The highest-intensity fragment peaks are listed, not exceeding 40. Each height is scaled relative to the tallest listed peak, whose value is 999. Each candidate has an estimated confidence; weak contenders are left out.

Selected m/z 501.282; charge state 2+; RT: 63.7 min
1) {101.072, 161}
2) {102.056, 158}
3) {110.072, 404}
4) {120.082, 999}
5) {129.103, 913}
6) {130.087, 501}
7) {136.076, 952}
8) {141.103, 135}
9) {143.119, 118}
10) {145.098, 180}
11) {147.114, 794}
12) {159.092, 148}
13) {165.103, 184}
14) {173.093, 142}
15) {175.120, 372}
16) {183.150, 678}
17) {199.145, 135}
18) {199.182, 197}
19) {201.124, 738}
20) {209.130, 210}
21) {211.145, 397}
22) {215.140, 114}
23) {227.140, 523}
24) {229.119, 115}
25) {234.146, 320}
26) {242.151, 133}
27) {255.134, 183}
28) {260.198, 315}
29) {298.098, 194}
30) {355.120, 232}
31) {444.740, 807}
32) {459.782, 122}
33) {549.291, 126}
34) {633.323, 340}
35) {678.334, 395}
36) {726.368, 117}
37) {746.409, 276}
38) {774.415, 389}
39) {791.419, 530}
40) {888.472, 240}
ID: LPLEDSLSK
Assignment confidence: high
Molecular formula: C44H76N10O16
Calculated mass: 1000.5441 Da
Matched intensity: 42%
Cleavages seen: 6 of 8
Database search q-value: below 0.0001
Species: Candida albicans
Stretches of unproven order: D5-L7
Interpreted peaks: 102.056 is Imm-E | 129.103 is y_1-H2O | 130.087 is y_1-NH3 | 147.114 is y_1 | 183.150 is a_2 | 211.145 is b_2 | 234.146 is y_2 | 444.740 is y_8^2+ | 549.291 is y_5 | 678.334 is y_6 | 791.419 is y_7 | 888.472 is y_8

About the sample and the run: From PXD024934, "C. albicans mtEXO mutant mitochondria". organism=Candida albicans. Sample details: material: isolated mitochondria; extract: FASP trypsin digest. The sample was digested using trypsin. Spectra were recorded on LTQ Orbitrap Elite using HCD fragmentation.